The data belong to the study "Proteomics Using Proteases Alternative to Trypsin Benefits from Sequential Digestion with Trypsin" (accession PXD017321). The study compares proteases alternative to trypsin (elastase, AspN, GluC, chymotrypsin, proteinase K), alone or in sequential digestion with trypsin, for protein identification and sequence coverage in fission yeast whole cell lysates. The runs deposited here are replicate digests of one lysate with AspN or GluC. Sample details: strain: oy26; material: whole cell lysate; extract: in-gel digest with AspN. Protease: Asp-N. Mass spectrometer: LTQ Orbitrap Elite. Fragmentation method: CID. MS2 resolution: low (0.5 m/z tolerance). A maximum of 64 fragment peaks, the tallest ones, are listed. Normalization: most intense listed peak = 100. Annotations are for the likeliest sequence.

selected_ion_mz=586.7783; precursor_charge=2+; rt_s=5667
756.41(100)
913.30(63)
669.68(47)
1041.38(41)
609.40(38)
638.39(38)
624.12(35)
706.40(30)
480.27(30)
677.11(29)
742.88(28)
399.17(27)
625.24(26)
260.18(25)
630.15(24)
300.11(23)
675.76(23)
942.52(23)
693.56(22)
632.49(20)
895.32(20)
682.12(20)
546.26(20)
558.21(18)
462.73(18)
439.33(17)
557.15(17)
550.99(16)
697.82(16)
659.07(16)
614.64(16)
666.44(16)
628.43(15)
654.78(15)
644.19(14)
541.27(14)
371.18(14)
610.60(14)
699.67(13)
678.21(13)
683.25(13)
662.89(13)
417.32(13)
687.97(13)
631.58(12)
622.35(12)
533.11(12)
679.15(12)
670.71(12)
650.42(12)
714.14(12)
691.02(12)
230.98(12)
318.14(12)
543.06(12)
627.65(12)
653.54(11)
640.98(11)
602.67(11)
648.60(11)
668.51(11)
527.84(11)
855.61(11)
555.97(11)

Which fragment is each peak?
260.18,y2
480.27,y4
609.40,y5
756.41,y6
942.52,y8
230.98,b2
318.14,b3
913.30,b8
1041.38,b9
300.11,b3-18
399.17,b4-18
546.26,b5-18
895.32,b8-18

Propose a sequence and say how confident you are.
DDSVFEGYKI (confidence 99%)

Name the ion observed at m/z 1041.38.
m/z 1041.38 is assigned as b9, that is, the first 9 residues (DDSVFEGYK), charge 1+.

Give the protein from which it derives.
Pyruvate dehydrogenase E1 component subunit alpha, mitochondrial (pda1, Q10489), residues 55 to 64.

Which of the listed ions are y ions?
y2, y4, y5, y6 and y8.